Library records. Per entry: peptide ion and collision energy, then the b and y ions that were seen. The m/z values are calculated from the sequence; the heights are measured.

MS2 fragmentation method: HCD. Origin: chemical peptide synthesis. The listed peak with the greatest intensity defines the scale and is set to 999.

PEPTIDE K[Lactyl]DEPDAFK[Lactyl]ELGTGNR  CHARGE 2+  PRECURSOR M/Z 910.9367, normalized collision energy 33
1620.750=107 [y(14)]
1505.723=113 [y(13)]
1376.680=999 [y(12)]
1317.621=16 [b(10)]
1279.628=169 [y(11)]
1164.601=317 [y(10)]
1093.564=398 [y(9)]
946.495=428 [y(8)]
875.378=43 [b(7)]
746.379=401 [y(7)]
728.310=39 [b(6)]
688.844=121 [y(12)^2]
657.273=20 [b(5)]
617.337=324 [y(6)]
504.252=439 [y(5)]
447.231=102 [y(4)]
445.193=519 [b(3)]
346.183=123 [y(3)]
316.150=438 [b(2)]
289.162=33 [y(2)]
175.119=88 [y(1)]

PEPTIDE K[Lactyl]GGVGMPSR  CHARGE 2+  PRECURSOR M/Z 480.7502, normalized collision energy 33
760.377=999 [y(8)]
703.356=546 [y(7)]
646.334=158 [y(6)]
602.297=11 [b(6)]
547.266=693 [y(5)]
490.244=80 [y(4)]
471.256=20 [b(5)]
414.235=29 [b(4)]
359.204=367 [y(3)]
315.166=571 [b(3)]
262.151=25 [y(2)]
258.145=218 [b(2)]
175.119=133 [y(1)]

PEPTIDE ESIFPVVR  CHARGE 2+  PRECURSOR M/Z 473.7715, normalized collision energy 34
817.493=30 [y(7)]
730.461=109 [y(6)]
617.377=374 [y(5)]
470.309=999 [y(4)]
373.256=85 [y(3)]
330.166=19 [b(3)]
309.192=26 [y(5)^2]
274.187=45 [y(2)]
235.658=154 [y(4)^2]
217.082=89 [b(2)]
175.119=207 [y(1)]

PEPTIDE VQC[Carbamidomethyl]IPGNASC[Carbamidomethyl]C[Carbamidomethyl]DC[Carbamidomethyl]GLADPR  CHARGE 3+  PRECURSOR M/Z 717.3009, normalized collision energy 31
1362.524=17 [b(12)]
1310.492=18 [y(11)]
1223.460=11 [y(10)]
1063.430=31 [y(9)]
903.399=62 [y(8)]
840.403=82 [b(8)]
825.327=70 [y(15)^2]
788.372=37 [y(7)]
571.320=96 [y(5)]
532.218=3 [y(9)^2]
501.249=86 [b(4)]
458.236=42 [y(4)]
394.690=9 [y(7)^2]
388.165=247 [b(3)]
387.199=55 [y(3)]
272.172=999 [y(2)]
228.134=112 [b(2)]
175.119=177 [y(1)]

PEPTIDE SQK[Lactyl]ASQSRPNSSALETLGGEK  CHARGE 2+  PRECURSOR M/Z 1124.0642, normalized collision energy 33
1914.952=76 [b(18)]
1857.930=114 [b(17)]
1831.914=117 [y(18)]
1760.877=102 [y(17)]
1744.846=136 [b(16)]
1643.798=377 [b(15)]
1514.756=196 [b(14)]
1401.672=247 [b(13)]
1330.635=107 [b(12)]
1302.654=191 [y(13)]
1156.571=114 [b(10)]
1016.519=123 [y(19)^2]
1004.526=78 [y(10)]
945.475=353 [b(8)]
917.494=115 [y(9)]
916.461=79 [y(18)^2]
880.942=62 [y(17)^2]
872.927=102 [b(16)^2]
846.457=109 [y(8)]
837.426=69 [y(16)^2]
733.373=222 [y(7)]
604.330=643 [y(6)]
503.282=507 [y(5)]
487.251=248 [b(4)]
416.214=448 [b(3)]
390.198=999 [y(4)]
333.177=371 [y(3)]
276.155=169 [y(2)]
216.098=154 [b(2)]
147.113=244 [y(1)]

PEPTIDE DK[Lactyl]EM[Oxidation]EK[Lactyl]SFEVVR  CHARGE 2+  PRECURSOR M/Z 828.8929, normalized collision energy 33
1341.635=273 [y(10)]
1212.593=290 [y(9)]
1065.557=579 [y(8)]
936.515=583 [y(7)]
736.399=999 [y(6)]
721.271=49 [b(5)]
649.367=328 [y(5)]
592.228=63 [b(4)]
502.298=222 [y(4)]
445.193=425 [b(3)]
373.256=349 [y(3)]
316.150=532 [b(2)]
274.187=292 [y(2)]
175.119=539 [y(1)]

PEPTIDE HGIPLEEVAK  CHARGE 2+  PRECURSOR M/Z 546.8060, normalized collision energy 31
955.546=317 [y(9)]
946.499=199 [b(9)]
898.524=148 [y(8)]
875.462=117 [b(8)]
785.440=987 [y(7)]
776.394=490 [b(7)]
647.351=284 [b(6)]
575.304=54 [y(5)]
518.309=26 [b(5)]
446.261=73 [y(4)]
405.224=57 [b(4)]
388.701=20 [b(7)^2]
324.179=22 [b(6)^2]
317.218=159 [y(3)]
308.172=803 [b(3)]
288.155=8 [y(5)^2]
218.150=516 [y(2)]
195.088=999 [b(2)]
147.113=812 [y(1)]

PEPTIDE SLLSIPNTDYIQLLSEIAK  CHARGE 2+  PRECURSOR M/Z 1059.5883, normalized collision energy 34
1804.969=34 [y(16)]
1717.937=27 [y(15)]
1604.853=999 [y(14)]
1507.800=83 [y(13)]
1393.757=105 [y(12)]
1292.710=78 [y(11)]
1177.683=150 [y(10)]
1014.619=125 [y(9)]
901.535=181 [y(8)]
802.930=123 [y(14)^2]
773.477=142 [y(7)]
660.393=135 [y(6)]
547.309=164 [y(5)]
514.324=23 [b(5)]
460.277=31 [y(4)]
401.239=317 [b(4)]
331.234=54 [y(3)]
314.207=270 [b(3)]
218.150=71 [y(2)]
201.123=968 [b(2)]
147.113=47 [y(1)]

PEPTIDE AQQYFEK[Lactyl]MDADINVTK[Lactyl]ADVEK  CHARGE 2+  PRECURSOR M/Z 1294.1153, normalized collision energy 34
1374.711=259 [y(12)]
1303.674=330 [y(11)]
1188.647=264 [y(10)]
1075.563=396 [y(9)]
862.452=999 [y(7)]
761.404=577 [y(6)]
561.288=906 [y(5)]
490.251=595 [y(4)]
328.162=840 [b(3)]
276.155=251 [y(2)]
200.103=953 [b(2)]
147.113=348 [y(1)]

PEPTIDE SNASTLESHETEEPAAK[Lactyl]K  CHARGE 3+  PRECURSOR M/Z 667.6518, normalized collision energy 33
1427.665=58 [y(12)]
1298.622=128 [y(11)]
1211.590=110 [y(10)]
1074.531=230 [y(9)]
1056.459=61 [b(10)]
945.489=249 [y(8)]
927.417=38 [b(9)]
900.437=243 [y(16)^2]
864.918=334 [y(15)^2]
844.441=100 [y(7)]
821.402=225 [y(14)^2]
770.878=206 [y(13)^2]
715.398=100 [y(6)]
714.336=132 [y(12)^2]
649.815=154 [y(11)^2]
606.299=140 [y(10)^2]
586.356=595 [y(5)]
489.303=73 [y(4)]
418.266=184 [y(3)]
360.151=22 [b(4)]
347.229=395 [y(2)]
293.682=123 [y(5)^2]
273.119=270 [b(3)]
202.082=999 [b(2)]
147.113=226 [y(1)]

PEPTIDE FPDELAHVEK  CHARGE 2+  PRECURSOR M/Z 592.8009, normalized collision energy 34
1037.526=299 [y(9)]
940.473=807 [y(8)]
909.446=88 [b(8)]
825.446=289 [y(7)]
810.378=98 [b(7)]
696.404=205 [y(6)]
673.319=37 [b(6)]
602.282=19 [b(5)]
583.320=257 [y(5)]
519.267=999 [y(9)^2]
512.283=205 [y(4)]
489.198=54 [b(4)]
470.740=34 [y(8)^2]
413.227=15 [y(7)^2]
405.693=68 [b(7)^2]
375.224=143 [y(3)]
360.155=64 [b(3)]
276.155=165 [y(2)]
245.128=99 [b(2)]
147.113=250 [y(1)]

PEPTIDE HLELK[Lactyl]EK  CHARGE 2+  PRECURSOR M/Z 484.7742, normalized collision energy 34
831.482=910 [y(6)]
822.436=130 [b(6)]
718.398=861 [y(5)]
693.393=208 [b(5)]
589.356=340 [y(4)]
493.277=242 [b(4)]
476.271=540 [y(3)]
380.193=275 [b(3)]
347.200=10 [b(5)^2]
276.155=214 [y(2)]
251.150=999 [b(2)]
147.113=473 [y(1)]

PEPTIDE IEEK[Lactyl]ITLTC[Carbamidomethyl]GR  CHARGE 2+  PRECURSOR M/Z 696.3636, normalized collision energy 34
572.293=331 [b(4)]
392.171=36 [y(3)]
372.177=229 [b(3)]
243.134=794 [b(2)]
232.140=131 [y(2)]
175.119=999 [y(1)]